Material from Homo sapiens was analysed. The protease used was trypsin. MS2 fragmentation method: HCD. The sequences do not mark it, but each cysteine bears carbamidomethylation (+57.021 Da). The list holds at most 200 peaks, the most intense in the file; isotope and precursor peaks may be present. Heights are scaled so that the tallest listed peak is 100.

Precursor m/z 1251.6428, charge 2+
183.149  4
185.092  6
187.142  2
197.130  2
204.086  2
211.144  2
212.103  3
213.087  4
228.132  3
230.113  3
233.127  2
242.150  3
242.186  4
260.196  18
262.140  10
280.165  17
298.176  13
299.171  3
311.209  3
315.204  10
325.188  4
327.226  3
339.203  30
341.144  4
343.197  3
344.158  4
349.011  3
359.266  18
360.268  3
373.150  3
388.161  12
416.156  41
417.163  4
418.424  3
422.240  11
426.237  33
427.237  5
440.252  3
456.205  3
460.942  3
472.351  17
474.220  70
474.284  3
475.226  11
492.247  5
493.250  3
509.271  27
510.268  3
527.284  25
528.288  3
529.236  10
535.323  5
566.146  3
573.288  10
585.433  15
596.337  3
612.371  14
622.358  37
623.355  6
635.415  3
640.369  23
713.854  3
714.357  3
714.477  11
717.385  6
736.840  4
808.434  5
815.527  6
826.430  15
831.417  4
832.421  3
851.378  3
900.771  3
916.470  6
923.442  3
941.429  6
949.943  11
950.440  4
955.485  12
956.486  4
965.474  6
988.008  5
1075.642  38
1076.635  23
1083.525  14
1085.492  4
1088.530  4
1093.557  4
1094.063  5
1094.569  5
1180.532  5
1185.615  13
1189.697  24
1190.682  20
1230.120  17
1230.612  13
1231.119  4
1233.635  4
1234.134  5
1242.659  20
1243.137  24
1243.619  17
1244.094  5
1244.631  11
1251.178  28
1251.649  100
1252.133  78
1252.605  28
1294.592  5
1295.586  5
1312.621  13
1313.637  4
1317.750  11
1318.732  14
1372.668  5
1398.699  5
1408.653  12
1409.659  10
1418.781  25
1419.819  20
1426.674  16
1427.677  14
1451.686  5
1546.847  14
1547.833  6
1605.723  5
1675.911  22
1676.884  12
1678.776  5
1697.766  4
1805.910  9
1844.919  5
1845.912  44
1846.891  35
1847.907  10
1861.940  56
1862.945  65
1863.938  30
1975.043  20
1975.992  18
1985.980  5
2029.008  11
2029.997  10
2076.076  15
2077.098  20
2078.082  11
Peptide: SPLQTIGEEQTQNPYTELLVLK picked at isotope +1 (confidence 0.90)
Modified residues: none
From protein: WD repeat-containing protein 41 (WDR41, Q9HAD4)
Protein positions: 19-40
Taxon: Homo sapiens
Neutral mass: 2501.271 Da (M+1 peak)
Order not shown by the fragments: S1-P2, G7-E8, P14-Y15, L21-K22
Fragment annotation: y2 at 260.196; y3 at 359.266; y4 at 472.351; y5 at 585.433; y6 at 714.477; y7 at 815.527; y9 at 1075.642; y10 at 1189.697; y11 at 1317.750; y12 at 1418.781; y13 at 1546.847; y14 at 1675.911; y16 at 1861.940; y17 at 1975.043; y17++ at 988.008; y18 at 2076.076; b2 at 185.092; b3 at 298.176; b4 at 426.237; b5 at 527.284; b6 at 640.369; b8 at 826.430; b9 at 955.485; b10 at 1083.525; b12 at 1312.621; b13 at 1426.674; y2-H2O at 242.186; y16-NH3 at 1844.919; y19-H2O++ at 1093.557; b3-H2O at 280.165; b5-H2O at 509.271; b6-H2O at 622.358; b8-H2O at 808.434; b13-H2O at 1408.653; a6 at 612.371; p-NH3++ at 1242.659; internal-PL-CO at 183.149; internal-PL at 211.144; internal-NP at 212.103; internal-QT at 230.113; internal-LQ at 242.150; internal-LQT-H2O at 325.188; internal-PLQ at 339.203; internal-LQT at 343.197; internal-TQN at 344.158; internal-PLQT at 440.252; internal-PYTELL at 717.385; y3 13C at 360.268; b4 13C at 427.237; b5 13C at 528.288; b9 13C at 956.486; y19-H2O++ 13C at 1094.063; y19-H2O++ 13C2 at 1094.569; b13-H2O 13C at 1409.659; b13 13C at 1427.677; y16-NH3 13C at 1845.912; y16 13C at 1862.945; y16 13C2 at 1863.938